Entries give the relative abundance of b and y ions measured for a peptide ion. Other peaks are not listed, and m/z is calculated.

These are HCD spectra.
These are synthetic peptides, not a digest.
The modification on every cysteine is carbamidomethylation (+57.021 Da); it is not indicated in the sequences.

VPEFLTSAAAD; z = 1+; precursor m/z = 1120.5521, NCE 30
197.128 0.214 (b(2))
326.171 0.548 (b(3))
473.239 1.000 (b(4))
586.324 0.762 (b(5))
687.371 0.405 (b(6))
845.440 0.286 (b(8))
916.477 0.333 (b(9))

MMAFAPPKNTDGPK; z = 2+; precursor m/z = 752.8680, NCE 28
147.113 0.020 (y(1))
244.166 0.020 (y(2))
263.088 0.190 (b(2))
301.187 0.210 (y(3))
334.125 0.320 (b(3))
477.256 0.310 (y(9)++)
481.194 0.100 (b(4))
512.775 0.040 (y(10)++)
552.231 0.090 (b(5))
586.309 0.070 (y(11)++)
621.828 0.170 (y(12)++)
631.305 0.030 (y(6))
687.348 0.050 (y(13)++)
759.400 0.020 (y(7))
856.452 0.120 (y(8))
953.505 1.000 (y(9))
1024.542 0.200 (y(10))
1171.611 0.080 (y(11))
1204.549 0.080 (b(11))
1242.648 0.080 (y(12))

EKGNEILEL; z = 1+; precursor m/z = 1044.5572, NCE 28
258.145 0.090 (b(2))
429.209 0.150 (b(4))
558.252 0.380 (b(5))
671.336 0.810 (b(6))
784.420 0.810 (b(7))
787.420 0.060 (y(7))
913.463 1.000 (b(8))
915.515 0.090 (y(8))

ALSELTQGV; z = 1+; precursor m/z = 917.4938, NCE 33
118.086 0.108 (y(1))
175.108 0.032 (y(2))
185.128 0.624 (b(2))
272.160 0.398 (b(3))
303.166 0.323 (y(3))
401.203 1.000 (b(4))
404.214 0.258 (y(4))
514.287 0.269 (b(5))
517.298 0.054 (y(5))
615.335 0.215 (b(6))
743.393 0.032 (b(7))
800.415 0.054 (b(8))

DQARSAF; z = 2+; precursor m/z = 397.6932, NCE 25
166.086 0.440 (y(1))
237.123 0.030 (y(2))
244.093 0.290 (b(2))
315.154 0.030 (b(6)++)
340.180 0.040 (y(6)++)
471.231 0.040 (b(4))
480.257 0.150 (y(4))
551.294 1.000 (y(5))
558.263 0.050 (b(5))
629.300 0.350 (b(6))

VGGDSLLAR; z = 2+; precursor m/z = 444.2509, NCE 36
157.097 0.190 (b(2))
175.119 0.270 (y(1))
214.119 0.040 (b(3))
246.156 0.090 (y(2))
329.146 0.010 (b(4))
359.240 0.150 (y(3))
472.324 0.090 (y(4))
559.356 0.540 (y(5))
674.383 0.070 (y(6))
713.383 0.010 (b(8))
731.405 0.260 (y(7))
788.426 1.000 (y(8))

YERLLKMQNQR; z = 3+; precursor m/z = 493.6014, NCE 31
175.119 0.212 (y(1))
273.143 0.030 (y(4)++)
293.113 0.061 (b(2))
303.178 0.091 (y(2))
338.663 0.212 (y(5)++)
402.242 0.121 (b(6)++)
402.711 0.151 (y(6)++)
417.220 0.576 (y(3))
449.214 0.151 (b(3))
459.253 0.182 (y(7)++)
467.763 0.333 (b(7)++)
515.795 0.061 (y(8)++)
531.792 0.061 (b(8)++)
545.279 1.000 (y(4))
562.298 0.182 (b(4))
593.846 0.121 (y(9)++)
658.367 0.212 (y(10)++)
675.382 0.636 (b(5))
676.320 0.636 (y(5))
803.477 0.424 (b(6))